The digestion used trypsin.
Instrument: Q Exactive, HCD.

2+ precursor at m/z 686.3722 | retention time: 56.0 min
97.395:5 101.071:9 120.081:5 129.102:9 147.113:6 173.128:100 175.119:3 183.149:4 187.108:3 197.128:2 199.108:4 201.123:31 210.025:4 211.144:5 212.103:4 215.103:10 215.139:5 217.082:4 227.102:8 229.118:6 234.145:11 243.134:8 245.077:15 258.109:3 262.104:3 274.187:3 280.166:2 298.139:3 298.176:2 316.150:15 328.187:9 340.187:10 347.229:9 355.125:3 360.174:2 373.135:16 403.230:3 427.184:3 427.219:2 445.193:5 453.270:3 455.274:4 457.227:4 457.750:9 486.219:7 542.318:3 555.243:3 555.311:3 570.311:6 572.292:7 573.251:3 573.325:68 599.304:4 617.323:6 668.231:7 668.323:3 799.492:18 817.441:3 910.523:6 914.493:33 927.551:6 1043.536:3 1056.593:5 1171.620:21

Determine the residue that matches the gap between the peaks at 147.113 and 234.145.
gap=87.032; residue=serine (S); residue mass=87.032

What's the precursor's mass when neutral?
Neutral mass = 2 × (m/z − 1.00728) = 1370.730 Da.

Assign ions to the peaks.
147.113 y1, 234.145 y2, 347.229 y3, 573.325 y5, 799.492 y7, 927.551 y8, 1056.593 y9, 1171.620 y10, 201.123 b2, 316.150 b3, 445.193 b4, 573.251 b5, 129.102 y1-H2O, 555.311 y5-H2O, 910.523 y8-NH3, 455.274 y8-H2O²⁺, 298.139 b3-H2O, 427.184 b4-H2O, 555.243 b5-H2O, 668.323 b6-H2O, 173.128 a2, 183.149 internal LP-CO, 187.108 internal VD-CO, 199.108 internal PE-CO, 211.144 internal LP, 215.103 internal VD, 215.139 internal EI-CO, 217.082 internal DE-CO, 227.102 internal PE, 243.134 internal EI, 245.077 internal DE, 258.109 internal EQ, 340.187 internal LPE, 355.125 internal DEQ-H2O, 373.135 internal DEQ, 427.219 internal PEIS, 453.270 internal ILPE, 486.219 internal DEQI, 101.071 Imm-Q

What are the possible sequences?
TVDEQILPEISK - 99%

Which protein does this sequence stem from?
Large ribosomal subunit protein eL6 (PLOB_00047455, A0ABN8PW50), residues 203 to 214.

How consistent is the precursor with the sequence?
Referenced to the computed m/z of 686.3719, the error is +0.4 ppm.

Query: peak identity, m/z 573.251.
It is b5 at m/z 573.251: the first 5 residues (TVDEQ), charge 1+.

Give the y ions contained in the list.
y1, y2, y3, y5, y7, y8, y9 and y10.